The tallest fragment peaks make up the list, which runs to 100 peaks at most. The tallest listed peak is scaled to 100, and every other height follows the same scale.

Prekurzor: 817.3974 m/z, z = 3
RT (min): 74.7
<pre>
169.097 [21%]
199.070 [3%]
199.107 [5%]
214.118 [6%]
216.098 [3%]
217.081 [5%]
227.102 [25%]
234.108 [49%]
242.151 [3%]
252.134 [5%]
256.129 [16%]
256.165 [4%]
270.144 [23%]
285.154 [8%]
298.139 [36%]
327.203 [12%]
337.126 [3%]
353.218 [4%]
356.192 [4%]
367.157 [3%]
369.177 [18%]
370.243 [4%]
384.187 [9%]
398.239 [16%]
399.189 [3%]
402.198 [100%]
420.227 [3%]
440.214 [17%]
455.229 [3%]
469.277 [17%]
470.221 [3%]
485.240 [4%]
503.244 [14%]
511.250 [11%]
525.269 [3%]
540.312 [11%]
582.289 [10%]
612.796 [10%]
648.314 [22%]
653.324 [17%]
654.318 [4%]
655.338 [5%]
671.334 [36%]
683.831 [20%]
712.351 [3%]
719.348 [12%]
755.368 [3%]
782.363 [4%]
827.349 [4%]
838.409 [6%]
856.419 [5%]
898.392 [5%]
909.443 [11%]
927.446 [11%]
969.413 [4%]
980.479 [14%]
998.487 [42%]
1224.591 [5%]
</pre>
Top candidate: LAAAAAADGGSAAPEAAAAAAEPATPASQ
Est. probability: 0.99
Alternative assignments: none close
Modifications: none; Formula: C102H164N30O40; Theoretical neutral mass: 2449.1721 Da; Precursor error: -0.7 ppm; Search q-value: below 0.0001; Source protein: Aminoacyl-transfer RNA synthetases class-II family profile domain-containing protein (CHLRE_02g142352v5, A0A2K3E417); Observed mass: 2449.170 Da; Order taken from the database: L1-A3, G9-S11, P14-E15, A16-E22, P23-A24, P26-A27, S28-Q29
Fragment annotation: 169.10: int(AP); 199.11: int(TP); 214.12: int(AAA); 216.10: y2-18; 217.08: y2-17; 227.10: int(PE); 234.11: y2; 252.13: int(PAT-18); 256.13: int(PAS); 256.17: b3; 270.14: int(PAT); 285.15: int(AAAA); 298.14: int(APE); 327.20: b4; 369.18: int(AAPE); 370.24: a5; 384.19: y4-18; 398.24: b5; 399.19: int(EPAT); 402.20: y4; 440.21: int(PEAAA); 469.28: b6; 485.24: y5-18; 503.24: y5; 511.25: int(PEAAAA); 525.27: int(PATPAS); 540.31: b7; 653.32: y7-18; 655.34: b8; 671.33: y7; 782.36: y8-18; 838.41: b11-18; 856.42: b11; 909.44: b12-18; 927.45: b12; 980.48: b13-18; 998.49: b13; 1224.59: b15

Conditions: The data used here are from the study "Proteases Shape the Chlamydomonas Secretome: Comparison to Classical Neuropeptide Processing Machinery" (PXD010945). Material from Chlamydomonas reinhardtii was analysed. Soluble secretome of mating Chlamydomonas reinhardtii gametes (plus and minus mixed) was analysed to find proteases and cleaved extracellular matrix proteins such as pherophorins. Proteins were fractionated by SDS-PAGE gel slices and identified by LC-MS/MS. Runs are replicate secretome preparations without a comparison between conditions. Cleaved with trypsin. Note that the instrument was Orbitrap Fusion.